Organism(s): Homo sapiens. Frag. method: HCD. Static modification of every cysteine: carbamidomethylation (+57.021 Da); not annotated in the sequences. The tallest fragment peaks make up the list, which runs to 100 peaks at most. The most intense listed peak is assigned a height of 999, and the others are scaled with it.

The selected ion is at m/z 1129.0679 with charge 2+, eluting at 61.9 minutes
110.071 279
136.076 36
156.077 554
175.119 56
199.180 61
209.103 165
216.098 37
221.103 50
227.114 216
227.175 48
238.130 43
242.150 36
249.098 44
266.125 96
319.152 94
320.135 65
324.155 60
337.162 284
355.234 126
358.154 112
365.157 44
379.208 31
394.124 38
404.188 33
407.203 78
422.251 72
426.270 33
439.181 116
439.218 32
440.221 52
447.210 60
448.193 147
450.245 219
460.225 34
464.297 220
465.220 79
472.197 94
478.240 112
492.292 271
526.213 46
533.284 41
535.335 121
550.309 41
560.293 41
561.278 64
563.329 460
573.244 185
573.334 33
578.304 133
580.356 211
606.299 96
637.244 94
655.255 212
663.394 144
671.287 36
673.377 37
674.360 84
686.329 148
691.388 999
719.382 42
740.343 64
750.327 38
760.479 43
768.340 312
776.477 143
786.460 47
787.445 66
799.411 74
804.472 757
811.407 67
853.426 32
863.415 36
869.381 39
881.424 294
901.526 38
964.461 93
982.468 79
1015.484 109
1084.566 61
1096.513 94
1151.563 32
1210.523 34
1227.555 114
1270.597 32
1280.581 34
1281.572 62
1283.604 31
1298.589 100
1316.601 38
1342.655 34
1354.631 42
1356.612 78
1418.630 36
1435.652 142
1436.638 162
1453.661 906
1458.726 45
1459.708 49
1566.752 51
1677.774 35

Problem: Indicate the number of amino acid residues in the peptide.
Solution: Length: 20 residues.

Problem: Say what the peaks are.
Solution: 156.077 [y1 +H], 227.114 [y2 +A], 358.154 [y3 +M], 472.197 [y4 +N], 573.244 [y5 +T], 686.329 [y6 +I], 799.411 [y7 +I], 1015.484 [y9 +SE], 1356.612 [y12 +PED], 1453.661 [y13 +P], 1566.752 [y14 +I], 227.175 [b2 +LI], 355.234 [b3 +Q], 492.292 [b4 +H], 563.329 [b5 +A], 691.388 [b6 +Q], 804.472 [b7 +I], 901.526 [b8 +P], 1458.726 [b13], 209.103 [y2-H2O], 1435.652 [y13-H2O], 1436.638 [y13-NH3], 1677.774 [y15-NH3], 673.377 [b6-H2O], 674.360 [b6-NH3], 786.460 [b7-H2O], 787.445 [b7-NH3], 199.180 [a2], 464.297 [a4], 535.335 [a5], 663.394 [a6], 776.477 [a7], 216.098 [internal TN], 238.130 [internal QH-CO], 242.150 [internal IQ], 266.125 [internal QH], 324.155 [internal PPE], 337.162 [internal QHA], 379.208 [internal IQH], 439.181 [internal PPED], 450.245 [internal IQHA], 460.225 [internal ITNM], 465.220 [internal QHAQ], 526.213 [internal PPEDS], 655.255 [internal PPEDSE], 671.287 [internal PEDSEI], 110.071 [immonium H]

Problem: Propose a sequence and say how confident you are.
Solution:
#1 LIQHAQIPPEDSEIITNMAH (confidence 0.99)

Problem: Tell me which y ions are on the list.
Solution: y1, y2, y3, y4, y5, y6, y7, y9, y12, y13 and y14.

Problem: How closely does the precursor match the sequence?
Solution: That is an error of +0.2 ppm, since the calculated m/z is 1129.0677.